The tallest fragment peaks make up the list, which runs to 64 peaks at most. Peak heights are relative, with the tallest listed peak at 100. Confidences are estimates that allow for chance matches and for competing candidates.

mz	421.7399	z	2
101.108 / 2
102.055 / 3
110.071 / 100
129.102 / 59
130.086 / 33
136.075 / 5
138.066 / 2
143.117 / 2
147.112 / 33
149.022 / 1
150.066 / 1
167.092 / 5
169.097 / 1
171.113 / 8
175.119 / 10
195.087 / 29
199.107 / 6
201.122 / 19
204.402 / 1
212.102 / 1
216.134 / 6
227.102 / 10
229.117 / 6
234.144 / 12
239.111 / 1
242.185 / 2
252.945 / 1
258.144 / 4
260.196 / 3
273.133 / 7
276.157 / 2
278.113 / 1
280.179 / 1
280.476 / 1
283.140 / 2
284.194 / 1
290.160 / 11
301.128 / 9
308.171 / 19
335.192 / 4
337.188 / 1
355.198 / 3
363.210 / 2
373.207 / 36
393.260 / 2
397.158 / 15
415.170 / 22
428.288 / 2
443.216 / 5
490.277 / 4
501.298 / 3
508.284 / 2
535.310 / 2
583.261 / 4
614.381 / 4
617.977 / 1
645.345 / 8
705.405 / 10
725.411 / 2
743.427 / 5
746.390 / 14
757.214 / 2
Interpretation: HGILSTSK, confident
Cleavages seen: 6 of 7
Measured neutral mass: 841.465 Da
Residues whose order the peaks leave open: L4-S5
Interpreted peaks:
101.108 / 2 <immonium K>
102.055 / 3 <none>
110.071 / 100 <immonium H>
129.102 / 59 <y1-H2O>
130.086 / 33 <y1-NH3>
136.075 / 5 <none>
138.066 / 2 <none>
143.117 / 2 <GI-CO internal>
147.112 / 33 <y1>
149.022 / 1 <none>
150.066 / 1 <none>
167.092 / 5 <a2>
169.097 / 1 <none>
171.113 / 8 <GI internal>
175.119 / 10 <none>
195.087 / 29 <b2>
199.107 / 6 <none>
201.122 / 19 <LS internal>
204.402 / 1 <none>
212.102 / 1 <none>
216.134 / 6 <y2-H2O>
227.102 / 10 <none>
229.117 / 6 <none>
234.144 / 12 <y2>
239.111 / 1 <none>
242.185 / 2 <none>
252.945 / 1 <none>
258.144 / 4 <none>
260.196 / 3 <none>
273.133 / 7 <none>
276.157 / 2 <none>
278.113 / 1 <none>
280.179 / 1 <a3>
280.476 / 1 <none>
283.140 / 2 <none>
284.194 / 1 <GIL internal>
290.160 / 11 <b3-H2O>
301.128 / 9 <none>
308.171 / 19 <b3>
335.192 / 4 <y3>
337.188 / 1 <none>
355.198 / 3 <none>
363.210 / 2 <none>
373.207 / 36 <none>
393.260 / 2 <none>
397.158 / 15 <none>
415.170 / 22 <none>
428.288 / 2 <none>
443.216 / 5 <none>
490.277 / 4 <b5-H2O>
501.298 / 3 <none>
508.284 / 2 <b5>
535.310 / 2 <y5>
583.261 / 4 <none>
614.381 / 4 <none>
617.977 / 1 <none>
645.345 / 8 <none>
705.405 / 10 <y7>
725.411 / 2 <none>
743.427 / 5 <none>
746.390 / 14 <none>
757.214 / 2 <none>
Likely also present: VELKPEK, 2+, precursor 421.75. Ions: 229.117 -> b2; 276.157 -> y2; 373.207 -> y3; 501.298 -> y4; 614.381 -> y5; 743.427 -> y6

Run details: Sample conditions: material: cell pellet. Digestion protease: trypsin. Instrument | Q Exactive.